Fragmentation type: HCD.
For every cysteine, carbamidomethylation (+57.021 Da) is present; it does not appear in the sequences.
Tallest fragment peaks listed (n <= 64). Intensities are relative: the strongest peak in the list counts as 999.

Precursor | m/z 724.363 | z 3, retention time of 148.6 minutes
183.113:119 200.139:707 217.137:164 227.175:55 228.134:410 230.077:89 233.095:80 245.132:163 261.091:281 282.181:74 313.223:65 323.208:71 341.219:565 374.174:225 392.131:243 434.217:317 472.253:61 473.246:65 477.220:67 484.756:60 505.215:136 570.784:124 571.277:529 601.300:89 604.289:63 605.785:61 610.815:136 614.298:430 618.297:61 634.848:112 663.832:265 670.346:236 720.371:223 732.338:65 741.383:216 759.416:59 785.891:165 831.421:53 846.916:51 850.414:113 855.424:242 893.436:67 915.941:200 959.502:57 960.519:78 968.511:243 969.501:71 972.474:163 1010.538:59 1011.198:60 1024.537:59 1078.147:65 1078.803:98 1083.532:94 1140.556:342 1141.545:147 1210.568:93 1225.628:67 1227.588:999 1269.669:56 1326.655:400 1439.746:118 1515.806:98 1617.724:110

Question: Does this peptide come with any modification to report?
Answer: No modifications to list.

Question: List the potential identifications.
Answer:
1. NLLMEMLVSGDLNAVHGAMR (0.99)

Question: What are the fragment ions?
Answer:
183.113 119 none
200.139 707 a2
217.137 164 int. LM-CO
227.175 55 int. LL
228.134 410 b2
230.077 89 none
233.095 80 int. ME-CO
245.132 163 int. LM
261.091 281 int. ME
282.181 74 none
313.223 65 a3
323.208 71 b3-H2O
341.219 565 b3
374.174 225 int. LME
392.131 243 int. MEM
434.217 317 y4
472.253 61 b4
473.246 65 int. EMLV
477.220 67 none
484.756 60 y9^2
505.215 136 int. LMEM
570.784 124 y11^2
571.277 529 y5
601.300 89 b5
604.289 63 none
605.785 61 y12-NH3^2
610.815 136 none
614.298 430 y12^2
618.297 61 none
634.848 112 none
663.832 265 y13^2
670.346 236 y6
720.371 223 y14^2
732.338 65 b6
741.383 216 y7
759.416 59 none
785.891 165 y15^2
831.421 53 none
846.916 51 none
850.414 113 y16^2
855.424 242 y8
893.436 67 none
915.941 200 y17^2
959.502 57 none
960.519 78 none
968.511 243 y9
969.501 71 none
972.474 163 y18^2
1010.538 59 none
1011.198 60 none
1024.537 59 none
1078.147 65 none
1078.803 98 none
1083.532 94 y10
1140.556 342 y11
1141.545 147 none
1210.568 93 y12-NH3
1225.628 67 none
1227.588 999 y12
1269.669 56 none
1326.655 400 y13
1439.746 118 y14
1515.806 98 none
1617.724 110 none

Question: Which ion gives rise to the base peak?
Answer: m/z 1227.588, ion y12, the last 12 residues (SGDLNAVHGAMR), charge 1+.

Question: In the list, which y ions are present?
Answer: y4, y5, y6, y7, y8, y9, y10, y11, y12, y13, y14, y15, y16, y17 and y18.

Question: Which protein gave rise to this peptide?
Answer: Importin-9 (IPO9, Q96P70), residues 149 to 168.

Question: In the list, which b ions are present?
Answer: b2, b3, b4, b5 and b6.